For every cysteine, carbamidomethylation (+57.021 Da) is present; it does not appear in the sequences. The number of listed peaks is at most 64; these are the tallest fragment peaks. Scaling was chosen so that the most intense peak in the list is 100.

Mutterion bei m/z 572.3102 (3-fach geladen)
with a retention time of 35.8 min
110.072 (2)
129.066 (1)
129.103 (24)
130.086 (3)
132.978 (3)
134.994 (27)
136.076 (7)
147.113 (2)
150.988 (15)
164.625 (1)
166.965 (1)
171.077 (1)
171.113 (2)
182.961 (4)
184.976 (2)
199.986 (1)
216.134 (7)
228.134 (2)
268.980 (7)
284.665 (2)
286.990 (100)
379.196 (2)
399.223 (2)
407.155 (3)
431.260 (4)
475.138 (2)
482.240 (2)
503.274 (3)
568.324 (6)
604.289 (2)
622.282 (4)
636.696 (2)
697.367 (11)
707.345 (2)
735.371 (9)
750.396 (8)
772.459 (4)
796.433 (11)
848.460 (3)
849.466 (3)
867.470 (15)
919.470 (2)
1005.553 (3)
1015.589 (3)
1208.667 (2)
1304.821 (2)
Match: SKYQDLLAVEHQGVK
Confidence in the match: 99%
Modified residues: none
Molecular formula: C76H123N21O24
Error: +2.2 ppm
Cleavages seen: 11 of 14
Protein: SET domain-containing protein 9 (SETD9, Q8NE22)
Protein positions: 84-98
Measured neutral mass: 1713.909 Da
Order not fixed by the main ion series: S1-K2, Q12-V14
Assignments: H immonium = 110.072, y1-H2O = 129.103, y1-NH3 = 130.086, Y immonium = 136.076, y1 = 147.113, b2 = 216.134, y5++ = 284.665, b3 = 379.196, internal YQD = 407.155, y4 = 431.260, y5 = 568.324, b5 = 622.282, y6 = 697.367, b6 = 735.371, y13++ = 750.396, y7 = 796.433, b7 = 848.460, y8-H2O = 849.466, y8 = 867.470, b8 = 919.470, y11 = 1208.667

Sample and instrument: The sample was obtained from Homo sapiens. Proteolysis: trypsin. Peptides were fragmented with HCD.